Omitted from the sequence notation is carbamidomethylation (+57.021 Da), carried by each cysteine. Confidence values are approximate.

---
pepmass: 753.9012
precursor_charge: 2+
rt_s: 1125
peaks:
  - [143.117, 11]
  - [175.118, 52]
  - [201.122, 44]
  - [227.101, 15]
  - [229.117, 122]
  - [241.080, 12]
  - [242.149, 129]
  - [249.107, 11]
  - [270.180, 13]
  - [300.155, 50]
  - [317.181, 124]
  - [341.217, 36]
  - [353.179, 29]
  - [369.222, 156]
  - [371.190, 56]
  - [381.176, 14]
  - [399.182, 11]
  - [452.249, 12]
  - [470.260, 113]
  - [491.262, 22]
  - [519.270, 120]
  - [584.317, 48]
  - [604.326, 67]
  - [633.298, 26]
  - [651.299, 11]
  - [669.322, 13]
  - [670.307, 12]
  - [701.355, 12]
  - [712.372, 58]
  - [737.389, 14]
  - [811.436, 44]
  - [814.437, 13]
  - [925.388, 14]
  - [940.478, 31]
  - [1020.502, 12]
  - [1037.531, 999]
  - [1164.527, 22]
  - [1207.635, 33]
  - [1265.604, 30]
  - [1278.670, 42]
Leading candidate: VEAK[Acetyl]PEVQSQPPR
P(correct): 0.99
Mass error: +2.7 ppm | Matched intensity: 85% | Cleavages seen: 9 of 12 | Protein's organism: Homo sapiens | Order not shown by the fragments: V1-E2, S9-Q10
Fragment assignments: 1037.53 y9 | 369.22 y3 | 242.15 internal AK[Acetyl] | 229.12 b2 | 519.27 y9++ | 470.26 b4 | 604.33 y10++ | 712.37 y6 | 371.19 internal EAK[Acetyl] | 175.12 y1 | 300.16 b3 | 584.32 y5 | 201.12 a2 | 811.44 y7 | 1278.67 y11 | 1207.64 y10 | 940.48 y8 | 353.18 internal EAK[Acetyl]-H2O | 227.10 internal PE | 1020.50 y9-NH3 | 452.25 b4-H2O | 143.12 imm. K(ac)

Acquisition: Sample species: Homo sapiens. Protein amino groups acetylated, ubiquitin removed by USP2 catalytic core, freed lysine amines chemically tagged; ubiquitinated peptides isolated by COFRADIC fractionation; LC-MS/MS on Q Exactive. Sample details: run type: fraction series; strain: Jurkat; material: cell lysate; extract: ubiquitinated peptides (COFRADIC enrichment); method: Q Exactive. Proteins were digested with trypsin. Method used for fragmentation: HCD.